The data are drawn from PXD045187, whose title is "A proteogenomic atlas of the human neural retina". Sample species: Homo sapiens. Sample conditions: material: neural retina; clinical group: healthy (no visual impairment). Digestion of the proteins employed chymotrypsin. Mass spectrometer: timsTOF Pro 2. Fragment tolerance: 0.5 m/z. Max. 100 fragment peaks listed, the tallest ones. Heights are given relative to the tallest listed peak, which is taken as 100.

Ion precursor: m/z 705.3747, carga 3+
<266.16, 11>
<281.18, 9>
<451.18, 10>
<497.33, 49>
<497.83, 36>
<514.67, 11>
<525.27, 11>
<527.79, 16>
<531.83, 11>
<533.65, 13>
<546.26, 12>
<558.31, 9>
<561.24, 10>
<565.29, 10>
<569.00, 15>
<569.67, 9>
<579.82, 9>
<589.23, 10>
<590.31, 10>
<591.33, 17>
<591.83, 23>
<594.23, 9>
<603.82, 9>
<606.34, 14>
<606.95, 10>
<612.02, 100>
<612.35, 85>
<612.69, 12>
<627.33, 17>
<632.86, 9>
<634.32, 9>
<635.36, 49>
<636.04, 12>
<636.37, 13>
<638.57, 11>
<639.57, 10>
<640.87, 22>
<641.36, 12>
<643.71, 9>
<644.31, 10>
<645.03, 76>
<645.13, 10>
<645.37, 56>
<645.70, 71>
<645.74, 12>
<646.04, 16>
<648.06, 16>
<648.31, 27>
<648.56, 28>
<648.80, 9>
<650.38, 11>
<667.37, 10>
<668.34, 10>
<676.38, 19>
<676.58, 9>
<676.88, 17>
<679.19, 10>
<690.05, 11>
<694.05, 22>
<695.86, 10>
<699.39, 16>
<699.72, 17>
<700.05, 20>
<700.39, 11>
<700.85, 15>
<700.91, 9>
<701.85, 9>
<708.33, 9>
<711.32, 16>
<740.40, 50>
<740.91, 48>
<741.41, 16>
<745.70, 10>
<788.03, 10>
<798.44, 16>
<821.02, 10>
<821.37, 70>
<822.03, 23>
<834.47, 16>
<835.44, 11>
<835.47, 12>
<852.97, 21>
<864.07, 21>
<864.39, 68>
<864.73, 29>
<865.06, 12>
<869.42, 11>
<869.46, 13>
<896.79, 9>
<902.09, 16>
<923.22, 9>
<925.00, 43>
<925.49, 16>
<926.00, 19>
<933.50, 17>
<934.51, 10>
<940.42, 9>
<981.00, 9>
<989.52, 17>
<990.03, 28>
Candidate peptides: {"HQIGSGKCEIKVAQPKEVY": "99%"}
PTMs: none
Formula: C93H152N26O28S
Monoisotopic mass: 2113.0990 Da
Backbone bonds with an ion: 10 of 18
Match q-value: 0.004
From protein: Heterogeneous nuclear ribonucleoprotein D-like (HNRNPDL, O14979)
Species: Homo sapiens
Measured neutral mass: 2113.102 Da
Order not fixed by the main ion series: H1-Q2, I3-K7, C8-E9, I10-K11, P15-K16
Peak assignments: 612.02 -> b17+++, 645.03 -> b18+++, 740.40 -> b14++, 635.36 -> y5, 925.00 -> y17++, 640.87 -> b12++, 852.97 -> b16++, 676.38 -> b13++, 933.50 -> y8, 591.33 -> b11++, 834.47 -> y7, 266.16 -> b2, 835.44 -> y7 M+1, 934.51 -> y8 M+1, 708.33 -> b7, 940.42 -> b9, 281.18 -> y2